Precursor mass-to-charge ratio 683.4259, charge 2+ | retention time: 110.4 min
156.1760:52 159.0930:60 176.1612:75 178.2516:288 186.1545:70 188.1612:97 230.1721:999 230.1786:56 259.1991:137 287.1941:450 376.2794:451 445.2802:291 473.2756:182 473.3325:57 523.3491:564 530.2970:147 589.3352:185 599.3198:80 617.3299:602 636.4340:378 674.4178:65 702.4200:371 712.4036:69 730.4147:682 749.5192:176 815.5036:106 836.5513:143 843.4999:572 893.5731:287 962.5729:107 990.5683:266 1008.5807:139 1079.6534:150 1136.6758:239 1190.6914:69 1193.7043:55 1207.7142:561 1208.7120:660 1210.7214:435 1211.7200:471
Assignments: 376.2794 = y1 +K(tmt) | 523.3491 = y2 +F | 636.4340 = y3 +L | 749.5192 = y4 +L | 836.5513 = y5 +S | 893.5731 = y6 +G | 1079.6534 = y7 +W | 287.1941 = b1 +(tmt)-G | 473.2756 = b2 +W | 530.2970 = b3 +G | 617.3299 = b4 +S | 730.4147 = b5 +L | 843.4999 = b6 +L | 990.5683 = b7 +F | 599.3198 = b4-H2O | 712.4036 = b5-H2O | 259.1991 = a1 | 445.2802 = a2 | 589.3352 = a4 | 702.4200 = a5 | 815.5036 = a6 | 962.5729 = a7 | 674.4178 = prec-H2O^2 | 159.0930 = imm(W) | 230.1721 = whole tag
Best match: (tmt)-GWGSLLFK(tmt)
ID confidence: secure, 99%
Modifications: a TMT 6/10/11-plex tag on the N-terminus and a TMT 6/10/11-plex tag on K8
Calculated mass: 1364.8222 Da
Share of listed intensity explained: 69%
Bonds covered: 7 of 7
From protein: Cobalt-precorrin-5B C(1)-methyltransferase (cbiD, Q24Q31)
Taxon: Desulfitobacterium hafniense
Residues the ladder does not order: none

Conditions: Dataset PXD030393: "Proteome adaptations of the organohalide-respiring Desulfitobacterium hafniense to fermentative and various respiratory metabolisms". The sample derives from Desulfitobacterium hafniense DCB-2. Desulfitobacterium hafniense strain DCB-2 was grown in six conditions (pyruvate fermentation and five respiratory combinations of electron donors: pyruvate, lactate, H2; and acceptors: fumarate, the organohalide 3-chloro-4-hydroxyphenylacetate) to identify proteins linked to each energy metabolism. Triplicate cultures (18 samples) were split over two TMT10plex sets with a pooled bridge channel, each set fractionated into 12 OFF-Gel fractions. The sample: strain: DCB-2; material: cells; extract: OFF-Gel peptide fraction; fraction: 12. Cleavage enzyme: trypsin. Instrument: Orbitrap Fusion Lumos, HCD.